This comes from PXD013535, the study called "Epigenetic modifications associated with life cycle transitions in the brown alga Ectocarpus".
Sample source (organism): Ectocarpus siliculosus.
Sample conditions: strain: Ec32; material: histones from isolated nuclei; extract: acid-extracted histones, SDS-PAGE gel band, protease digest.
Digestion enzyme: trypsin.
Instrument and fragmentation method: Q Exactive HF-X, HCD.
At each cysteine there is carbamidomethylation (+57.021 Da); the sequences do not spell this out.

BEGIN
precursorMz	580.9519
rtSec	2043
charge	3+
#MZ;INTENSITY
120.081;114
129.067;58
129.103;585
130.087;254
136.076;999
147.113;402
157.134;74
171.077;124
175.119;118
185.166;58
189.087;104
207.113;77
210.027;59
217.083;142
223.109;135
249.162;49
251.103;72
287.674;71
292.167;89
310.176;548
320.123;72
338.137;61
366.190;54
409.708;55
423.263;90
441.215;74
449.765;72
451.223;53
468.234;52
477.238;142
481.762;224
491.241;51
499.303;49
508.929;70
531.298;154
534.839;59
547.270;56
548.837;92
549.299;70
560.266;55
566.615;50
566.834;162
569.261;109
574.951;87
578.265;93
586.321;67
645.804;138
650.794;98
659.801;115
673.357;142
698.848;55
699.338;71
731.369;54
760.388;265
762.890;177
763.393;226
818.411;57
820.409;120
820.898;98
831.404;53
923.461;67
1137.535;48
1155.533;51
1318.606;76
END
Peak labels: y1 (147.113), y2 (310.176), y3 (423.263), y4 (586.321), y5 (673.357), y6 (760.388), y7 (923.461), y11^2+ (698.848), y12^2+ (762.890), y12^3+ (508.929), y13^2+ (820.409), y13^3+ (547.270), b2 (217.083), b6 (731.369), b6^2+ (366.190), b7 (818.411), b7^2+ (409.708), b8^2+ (491.241), b10 (1155.533), b10^2+ (578.265), b11 (1318.606), b11^2+ (659.801), y1-H2O (129.103), y1-NH3 (130.087), y2-H2O (292.167), b10-H2O (1137.535), b10-H2O^2+ (569.261), b11-H2O^2+ (650.794), a2 (189.087), p-H2O^3+ (574.951), int SY-CO (223.109), int SY (251.103), int SYS-H2O (320.123), int SYS (338.137), int SSYI (451.223), imm Y (136.076), y12^2+ M+1 (763.393)
Assignment: TN(+0.98)KRTESYSSYIYK
Match confidence: 0.99
Calculated mass: 1739.8366 Da
Precursor mass error: -1.6 ppm
Intensity explained: 71%
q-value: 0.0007
From protein: Histone H2B (Esi_0037_0094, D7FWI8)
Position in protein: 22-35
Precursor neutral mass: 1739.834 Da